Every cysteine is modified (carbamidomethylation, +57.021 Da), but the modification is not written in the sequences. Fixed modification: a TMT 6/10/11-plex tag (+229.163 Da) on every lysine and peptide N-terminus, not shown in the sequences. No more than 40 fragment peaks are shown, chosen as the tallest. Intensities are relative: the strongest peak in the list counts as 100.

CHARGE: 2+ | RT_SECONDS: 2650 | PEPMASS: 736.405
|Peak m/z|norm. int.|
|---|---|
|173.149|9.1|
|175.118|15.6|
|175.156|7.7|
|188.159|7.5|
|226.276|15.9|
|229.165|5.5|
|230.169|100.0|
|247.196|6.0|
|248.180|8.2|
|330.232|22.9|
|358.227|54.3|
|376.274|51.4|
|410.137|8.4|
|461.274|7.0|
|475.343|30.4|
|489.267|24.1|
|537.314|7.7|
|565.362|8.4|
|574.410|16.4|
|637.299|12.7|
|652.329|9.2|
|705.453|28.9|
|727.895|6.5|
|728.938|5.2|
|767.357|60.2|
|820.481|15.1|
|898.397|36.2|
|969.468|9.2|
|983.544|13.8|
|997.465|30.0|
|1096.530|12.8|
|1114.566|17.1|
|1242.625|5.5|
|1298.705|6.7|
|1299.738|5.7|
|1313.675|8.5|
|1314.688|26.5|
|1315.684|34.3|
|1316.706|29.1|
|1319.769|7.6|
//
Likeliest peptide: QMYDMVVK
Certainty: confident
Molecular formula: C60[13C]8H112N12[15N]2O17S2
Calculated mass: 1470.7980 Da
Matched intensity: 68%
Backbone bonds with an ion: 7 of 7
Taxon: Homo sapiens
Peaks accounted for: 230.169 [intact tag], 330.232 [a1], 358.227 [b1], 376.274 [y1], 410.137 [int(MYD)], 461.274 [a2], 475.343 [y2], 489.267 [b2], 574.410 [y3], 652.329 [b3], 705.453 [y4], 727.895 [precursor-NH3²⁺], 767.357 [b4], 820.481 [y5], 898.397 [b5], 969.468 [a6], 983.544 [y6], 997.465 [b6], 1096.530 [b7]

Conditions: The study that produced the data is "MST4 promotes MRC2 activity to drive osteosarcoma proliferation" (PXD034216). This sample is of Homo sapiens origin. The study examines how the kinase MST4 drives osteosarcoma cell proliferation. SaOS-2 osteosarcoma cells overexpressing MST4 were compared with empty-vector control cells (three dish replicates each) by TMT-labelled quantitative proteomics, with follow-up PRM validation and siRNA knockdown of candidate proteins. The sample: strain: SaOS-2; material: osteosarcoma cells; tmt mix: MST4 overexpression and empty vector control, three replicates each. Digestion protease: trypsin. Instrument: Orbitrap Fusion; fragmentation: HCD.